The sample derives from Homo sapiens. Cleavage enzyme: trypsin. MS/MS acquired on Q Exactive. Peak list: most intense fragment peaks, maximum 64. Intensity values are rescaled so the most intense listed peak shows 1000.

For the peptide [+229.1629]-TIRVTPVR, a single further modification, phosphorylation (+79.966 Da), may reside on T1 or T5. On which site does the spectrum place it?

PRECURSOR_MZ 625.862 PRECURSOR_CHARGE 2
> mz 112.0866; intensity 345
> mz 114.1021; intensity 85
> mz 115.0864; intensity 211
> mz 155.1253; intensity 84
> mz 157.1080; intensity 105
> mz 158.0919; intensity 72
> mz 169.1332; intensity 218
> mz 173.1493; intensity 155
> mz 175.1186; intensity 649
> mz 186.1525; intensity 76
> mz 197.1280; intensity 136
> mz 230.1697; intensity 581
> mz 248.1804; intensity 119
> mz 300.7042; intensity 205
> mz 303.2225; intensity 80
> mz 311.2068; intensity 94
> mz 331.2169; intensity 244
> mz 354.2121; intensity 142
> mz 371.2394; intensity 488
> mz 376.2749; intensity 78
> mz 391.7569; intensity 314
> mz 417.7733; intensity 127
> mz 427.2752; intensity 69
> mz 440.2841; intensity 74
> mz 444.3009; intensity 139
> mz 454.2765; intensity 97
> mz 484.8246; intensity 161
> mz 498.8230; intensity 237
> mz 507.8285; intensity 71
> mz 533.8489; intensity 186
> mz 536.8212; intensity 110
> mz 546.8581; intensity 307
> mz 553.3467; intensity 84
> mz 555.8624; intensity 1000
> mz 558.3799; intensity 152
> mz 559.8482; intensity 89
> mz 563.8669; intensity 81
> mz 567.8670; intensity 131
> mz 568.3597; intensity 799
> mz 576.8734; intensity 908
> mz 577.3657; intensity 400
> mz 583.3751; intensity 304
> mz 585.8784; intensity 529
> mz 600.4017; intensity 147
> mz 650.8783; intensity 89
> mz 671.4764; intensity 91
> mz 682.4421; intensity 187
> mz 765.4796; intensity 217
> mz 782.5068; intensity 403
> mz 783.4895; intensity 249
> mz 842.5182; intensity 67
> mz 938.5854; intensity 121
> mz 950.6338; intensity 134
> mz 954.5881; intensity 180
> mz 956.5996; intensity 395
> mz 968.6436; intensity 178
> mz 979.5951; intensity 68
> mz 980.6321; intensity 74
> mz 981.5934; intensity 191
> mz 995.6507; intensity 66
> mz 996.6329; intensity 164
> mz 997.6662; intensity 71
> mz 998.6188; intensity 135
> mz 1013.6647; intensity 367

Localized to T5: [+229.1629]-TIRVT[+79.9663]PVR. The signal assigned to b1 at 331.2169, b2 at 444.3009 and b3 at 600.4017 is compatible with T5 and not with T1.

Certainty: 0.99
Fragment annotation:
- immonium R-NH3, 112.0866
- y1-H2O, 157.1080
- y1-NH3, 158.0919
- y1, 175.1186
- intact tag, 230.1697
- a1, 303.2225
- b1, 331.2169
- y3-NH3, 354.2121
- y3, 371.2394
- b5-H3PO4²⁺, 391.7569
- b6-H3PO4²⁺, 440.2841
- b2, 444.3009
- y4-H3PO4, 454.2765
- y5-H3PO4, 553.3467
- prec-H3PO4²⁺, 576.8734
- b3-NH3, 583.3751
- b3, 600.4017
- b4-NH3, 682.4421
- b5-H3PO4, 782.5068